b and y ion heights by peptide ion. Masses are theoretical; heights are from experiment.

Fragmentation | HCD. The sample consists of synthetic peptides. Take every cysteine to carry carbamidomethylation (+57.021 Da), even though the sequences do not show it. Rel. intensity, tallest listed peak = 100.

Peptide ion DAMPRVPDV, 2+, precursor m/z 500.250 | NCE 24
	682.388  100.0 (y6)
	407.218  17.0 (y7²⁺)
	187.071  16.0 (b2)
	813.429  11.0 (y7)
	670.334  9.0 (b6)
	318.112  8.0 (b3)
	341.698  8.0 (y6²⁺)
	330.166  7.0 (y3)
	882.414  6.0 (b8)
	118.086  3.0 (y1)
	571.266  1.0 (b5)
	585.336  1.0 (y5)

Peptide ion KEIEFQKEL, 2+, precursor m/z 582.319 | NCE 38
	775.398  100.0 (b6)
	389.239  85.8 (y3)
	500.271  61.9 (b4)
	258.145  57.2 (b2)
	647.340  57.2 (b5)
	664.366  52.4 (y5)
	371.229  47.6 (b3)
	132.102  33.3 (y1)
	793.409  19.1 (y6)
	903.493  19.1 (b7)
	516.772  14.3 (b8²⁺)
	517.298  14.3 (y4)
	906.493  14.3 (y7)
	261.145  4.8 (y2)
	1035.536  4.8 (y8)

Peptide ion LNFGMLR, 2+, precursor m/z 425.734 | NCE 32
	623.333  100.0 (y5)
	476.265  66.0 (y4)
	737.376  55.0 (y6)
	228.134  33.0 (b2)
	175.119  29.0 (y1)
	419.243  15.0 (y3)
	288.203  12.0 (y2)
	312.170  2.0 (y5²⁺)